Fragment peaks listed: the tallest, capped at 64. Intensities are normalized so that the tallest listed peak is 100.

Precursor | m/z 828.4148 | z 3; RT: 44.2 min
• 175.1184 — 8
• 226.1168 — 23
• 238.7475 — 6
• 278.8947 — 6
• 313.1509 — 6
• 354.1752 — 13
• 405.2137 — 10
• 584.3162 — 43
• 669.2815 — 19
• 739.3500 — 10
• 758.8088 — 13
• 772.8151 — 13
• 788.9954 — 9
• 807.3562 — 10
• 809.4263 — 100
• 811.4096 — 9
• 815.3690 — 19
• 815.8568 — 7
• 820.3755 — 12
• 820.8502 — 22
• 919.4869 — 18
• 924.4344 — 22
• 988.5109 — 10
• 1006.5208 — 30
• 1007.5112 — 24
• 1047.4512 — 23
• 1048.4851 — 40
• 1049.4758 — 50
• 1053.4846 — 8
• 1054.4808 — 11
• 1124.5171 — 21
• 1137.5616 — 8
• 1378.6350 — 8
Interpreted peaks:
175.1184: y1
226.1168: int. PQ
313.1509: int. SPQ
354.1752: int. PQQ
405.2137: y8++
584.3162: y5
669.2815: int. PQQAED
739.3500: y14++
809.4263: y8
919.4869: b9
924.4344: y9
988.5109: b10-H2O
1006.5208: b10
1053.4846: y10
1124.5171: y11
Match: SVPHTNGLLSPQQAEDPGAPSPQR (0.90)
Modifications: none
Elemental formula: C105H167N33O37
Mass error: +1.0 ppm
Explained intensity: 54%
Cleavages seen: 8 of 23
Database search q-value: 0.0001
Measured neutral mass: 2482.223 Da
Order not shown by the fragments: S1-L9, P11-Q13, P17-A19, P20-Q23

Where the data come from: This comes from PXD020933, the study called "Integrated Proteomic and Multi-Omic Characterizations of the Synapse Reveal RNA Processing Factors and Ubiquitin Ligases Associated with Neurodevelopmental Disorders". The study covers Homo sapiens and Mus musculus. Experimental condition: material: fetal cortex; time: third trimester; extract: postsynaptic density fraction. Protease used: trypsin. Recorded with HCD fragmentation (instrument: Q Exactive).